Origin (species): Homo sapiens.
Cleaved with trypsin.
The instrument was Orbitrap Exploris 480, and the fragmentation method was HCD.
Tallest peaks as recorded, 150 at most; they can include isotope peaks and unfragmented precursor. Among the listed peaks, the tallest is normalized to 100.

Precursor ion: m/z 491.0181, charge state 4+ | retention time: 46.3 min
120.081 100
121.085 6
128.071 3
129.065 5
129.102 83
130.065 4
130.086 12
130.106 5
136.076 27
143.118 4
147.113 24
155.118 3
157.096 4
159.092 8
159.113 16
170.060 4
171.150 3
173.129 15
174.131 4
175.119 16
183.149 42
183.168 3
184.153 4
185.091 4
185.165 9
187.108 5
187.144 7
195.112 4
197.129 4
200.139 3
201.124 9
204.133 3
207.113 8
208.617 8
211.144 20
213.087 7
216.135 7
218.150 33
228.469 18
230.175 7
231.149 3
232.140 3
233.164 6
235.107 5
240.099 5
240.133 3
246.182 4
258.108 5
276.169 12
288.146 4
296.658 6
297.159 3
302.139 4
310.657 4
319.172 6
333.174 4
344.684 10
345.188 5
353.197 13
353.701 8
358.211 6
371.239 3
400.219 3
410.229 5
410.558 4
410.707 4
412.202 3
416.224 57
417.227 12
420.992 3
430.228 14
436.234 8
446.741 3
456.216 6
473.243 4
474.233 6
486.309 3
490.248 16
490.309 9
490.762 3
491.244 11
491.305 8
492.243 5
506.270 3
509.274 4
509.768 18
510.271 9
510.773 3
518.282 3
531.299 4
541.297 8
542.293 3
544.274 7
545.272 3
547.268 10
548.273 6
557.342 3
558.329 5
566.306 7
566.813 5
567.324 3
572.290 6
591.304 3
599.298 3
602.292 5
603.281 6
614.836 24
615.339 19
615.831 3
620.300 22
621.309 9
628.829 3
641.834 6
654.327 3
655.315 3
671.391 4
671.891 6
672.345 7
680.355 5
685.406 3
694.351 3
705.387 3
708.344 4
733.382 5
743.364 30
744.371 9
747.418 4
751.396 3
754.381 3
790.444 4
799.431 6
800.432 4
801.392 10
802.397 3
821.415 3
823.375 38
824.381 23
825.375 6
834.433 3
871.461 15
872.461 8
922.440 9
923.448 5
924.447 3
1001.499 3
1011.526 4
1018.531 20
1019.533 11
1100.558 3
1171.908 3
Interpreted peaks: 147.113 (y(1) +K), 218.150 (y(2) +A), 333.174 (y(3) +D), 430.228 (y(4) +P), 544.274 (y(5) +N), 743.364 (y(7) +AQ), 871.461 (y(8) +K), 436.234 (y(8)++), 1018.531 (y(9) +F), 509.768 (y(9)++), 566.306 (y(10)++ +I), 614.836 (y(11)++ +P), 410.229 (y(11)+++), 235.107 (b(2) +FS), 620.300 (b(5) +KEQ), 310.657 (b(5)++), 733.382 (b(6) +L), 129.102 (y(1)-H2O), 130.086 (y(1)-NH3), 200.139 (y(2)-H2O), 201.124 (y(2)-NH3), 654.327 (y(6)-H2O), 655.315 (y(6)-NH3), 1001.499 (y(9)-NH3), 474.233 (b(4)-H2O), 602.292 (b(5)-H2O), 603.281 (b(5)-NH3), 302.139 (b(5)-NH3++), 207.113 (a(2)), 705.387 (a(6)), 358.211 (internal-PIF), 486.309 (internal-PIFK), 557.342 (internal-PIFKA), 685.406 (internal-PIFKAQ), 120.081 (immonium F), 121.085 (immonium F iso1), 130.106 (y(1)-H2O iso1), 510.271 (y(9)++ iso1), 510.773 (y(9)++ iso2), 615.339 (y(11)++ iso1), 621.309 (b(5) iso1), 744.371 (y(7) iso1), 872.461 (y(8) iso1), 1019.533 (y(9) iso1)
Proposed peptide: FSKEQLPIFKAQNPDAK
Match confidence: high
Mods: none; Elemental formula: C90H141N23O26; Share of listed intensity explained: 43%; Bonds covered: 12 of 16; Stretches of unproven order: F1-S2, K3-Q5, A11-Q12